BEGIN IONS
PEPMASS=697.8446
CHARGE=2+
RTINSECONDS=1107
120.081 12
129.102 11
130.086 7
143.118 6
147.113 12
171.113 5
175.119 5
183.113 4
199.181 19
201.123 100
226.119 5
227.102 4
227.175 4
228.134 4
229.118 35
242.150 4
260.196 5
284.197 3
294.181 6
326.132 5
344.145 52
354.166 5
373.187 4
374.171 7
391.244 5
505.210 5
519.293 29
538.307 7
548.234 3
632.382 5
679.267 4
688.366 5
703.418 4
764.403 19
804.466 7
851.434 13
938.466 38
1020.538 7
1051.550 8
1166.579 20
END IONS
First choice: DIDISSPEFMIK (confident)
Mods: none; Chemical formula: C62H99N13O21S; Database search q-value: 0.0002; Order not shown by the fragments: D1-I2, P7-E8, F9-M10
Labelled peaks: 147.11 y1 | 260.20 y2 | 538.31 y4 | 764.40 y6 | 851.43 y7 | 938.47 y8 | 1051.55 y9 | 1166.58 y10 | 229.12 b2 | 344.15 b3 | 129.10 y1-H2O | 130.09 y1-NH3 | 326.13 b3-H2O | 201.12 a2 | 227.10 int(PE) | 374.17 int(PEF) | 505.21 int(PEFM) | 120.08 immonium F

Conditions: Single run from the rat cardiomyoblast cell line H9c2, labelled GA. Sample details: strain: H9c2. Peptides were produced with trypsin as the protease. The peptide ions were fragmented by HCD.